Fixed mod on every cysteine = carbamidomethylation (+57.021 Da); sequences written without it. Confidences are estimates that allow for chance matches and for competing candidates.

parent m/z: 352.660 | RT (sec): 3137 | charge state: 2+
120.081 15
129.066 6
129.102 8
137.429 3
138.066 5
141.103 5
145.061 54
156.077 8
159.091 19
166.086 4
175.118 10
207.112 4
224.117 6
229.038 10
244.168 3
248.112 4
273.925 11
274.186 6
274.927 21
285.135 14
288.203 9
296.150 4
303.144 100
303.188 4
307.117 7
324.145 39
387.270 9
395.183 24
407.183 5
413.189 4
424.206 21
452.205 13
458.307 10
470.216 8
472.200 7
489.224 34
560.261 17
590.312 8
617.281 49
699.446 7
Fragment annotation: b2+ = 145.061, y6+ = 617.281, y4+ = 489.224, y5+ = 560.261, y1+ = 175.118, y4-NH3+ = 472.200
First choice: SGAPGCR
Estimated probability: 98%
Mods: only the fixed ones | Formula: C26H45N11O10S | Bonds covered: 4 of 6 | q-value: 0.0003 | Species: Homo sapiens | Stretches of unproven order: P4-C6

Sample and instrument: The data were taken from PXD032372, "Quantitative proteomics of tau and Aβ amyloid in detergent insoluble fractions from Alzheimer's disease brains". Derived from Homo sapiens. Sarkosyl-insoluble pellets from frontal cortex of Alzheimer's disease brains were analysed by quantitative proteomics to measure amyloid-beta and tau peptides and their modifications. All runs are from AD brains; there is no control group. Recorded for this sample: material: frontal cortex; clinical group: Alzheimer's disease. Enzyme: trypsin. Which instrument and fragmentation? Orbitrap Eclipse and HCD.